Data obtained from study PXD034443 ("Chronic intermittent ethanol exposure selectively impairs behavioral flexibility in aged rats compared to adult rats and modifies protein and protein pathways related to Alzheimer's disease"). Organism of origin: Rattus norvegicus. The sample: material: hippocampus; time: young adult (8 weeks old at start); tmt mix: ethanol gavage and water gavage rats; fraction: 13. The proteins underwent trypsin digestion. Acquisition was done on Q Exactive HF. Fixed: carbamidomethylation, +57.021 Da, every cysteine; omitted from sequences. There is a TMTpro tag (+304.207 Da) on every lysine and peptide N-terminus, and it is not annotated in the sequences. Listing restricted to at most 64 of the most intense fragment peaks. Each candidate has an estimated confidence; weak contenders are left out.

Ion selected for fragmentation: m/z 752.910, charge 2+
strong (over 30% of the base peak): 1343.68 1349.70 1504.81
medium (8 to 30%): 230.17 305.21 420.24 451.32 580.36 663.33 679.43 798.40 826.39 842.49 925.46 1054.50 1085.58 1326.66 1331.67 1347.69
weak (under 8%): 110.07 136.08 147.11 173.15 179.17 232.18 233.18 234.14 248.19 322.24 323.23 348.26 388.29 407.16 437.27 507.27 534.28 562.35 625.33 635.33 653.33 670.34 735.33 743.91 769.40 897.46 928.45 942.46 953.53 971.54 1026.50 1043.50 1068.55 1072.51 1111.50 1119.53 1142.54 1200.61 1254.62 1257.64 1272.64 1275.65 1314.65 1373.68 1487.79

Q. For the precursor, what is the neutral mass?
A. Neutral mass = 2 × (m/z − 1.00728) = 1503.805 Da.

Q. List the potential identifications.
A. DNEYVEK
Confidence: 99%
Alternative assignments: none in contention

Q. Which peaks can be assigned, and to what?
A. 136.08 = imm Y; 305.21 = tag ion; 407.16 = int. NEY; 420.24 = b1+; 451.32 = y1+; 534.28 = b2+; 562.35 = y2-H2O+; 580.36 = y2+; 635.33 = a3+; 663.33 = b3+; 679.43 = y3+; 743.91 = p-H2O++; 798.40 = a4+; 826.39 = b4+; 842.49 = y4+; 897.46 = a5+; 925.46 = b5+; 953.53 = y5-H2O+; 971.54 = y5+; 1026.50 = a6+; 1054.50 = b6+; 1068.55 = y6-NH3+; 1085.58 = y6+; 1504.81 = p+

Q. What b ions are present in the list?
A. b1, b2, b3, b4, b5 and b6.

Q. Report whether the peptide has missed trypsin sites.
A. None present.

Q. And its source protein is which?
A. Exopolyphosphatase PRUNE1 (Prune1, Q6AYG3), residues 194 to 200; the same sequence is also encoded elsewhere (other genes: 1).